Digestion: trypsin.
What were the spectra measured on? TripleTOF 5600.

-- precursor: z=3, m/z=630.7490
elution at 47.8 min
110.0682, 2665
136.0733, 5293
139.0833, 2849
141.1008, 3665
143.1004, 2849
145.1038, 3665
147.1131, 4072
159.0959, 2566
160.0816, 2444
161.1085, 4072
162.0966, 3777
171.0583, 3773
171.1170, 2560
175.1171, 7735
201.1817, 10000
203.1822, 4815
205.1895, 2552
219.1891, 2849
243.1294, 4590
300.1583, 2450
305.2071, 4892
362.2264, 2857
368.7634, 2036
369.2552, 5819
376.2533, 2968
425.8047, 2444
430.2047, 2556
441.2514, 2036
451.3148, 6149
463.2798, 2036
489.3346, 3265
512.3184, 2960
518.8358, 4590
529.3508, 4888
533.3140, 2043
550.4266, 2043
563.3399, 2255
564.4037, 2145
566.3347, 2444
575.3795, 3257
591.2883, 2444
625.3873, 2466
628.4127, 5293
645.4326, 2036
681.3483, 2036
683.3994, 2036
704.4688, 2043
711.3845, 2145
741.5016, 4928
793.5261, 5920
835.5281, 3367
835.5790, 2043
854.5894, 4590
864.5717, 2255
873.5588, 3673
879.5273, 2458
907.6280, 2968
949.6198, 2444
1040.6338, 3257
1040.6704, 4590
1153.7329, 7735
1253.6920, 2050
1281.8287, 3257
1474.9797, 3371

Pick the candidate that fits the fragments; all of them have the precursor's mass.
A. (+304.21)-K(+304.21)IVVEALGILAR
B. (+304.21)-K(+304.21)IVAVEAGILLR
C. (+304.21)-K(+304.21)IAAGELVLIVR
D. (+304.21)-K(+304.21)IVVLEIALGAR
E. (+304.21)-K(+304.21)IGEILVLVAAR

Answer: E ((+304.21)-K(+304.21)IGEILVLVAAR).

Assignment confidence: confident
Peaks accounted for:
ion	m/z
y1	175.1171
y5	529.3508
y6	628.4127
y7	741.5016
y8	854.5894
y10	1040.6338
y11	1153.7329
b1²⁺	369.2552
b2²⁺	425.8047
b3	907.6280
b4²⁺	518.8358
b5²⁺	575.3795
b8	1474.9797
y5-NH3	512.3184
internal-IGE	300.1583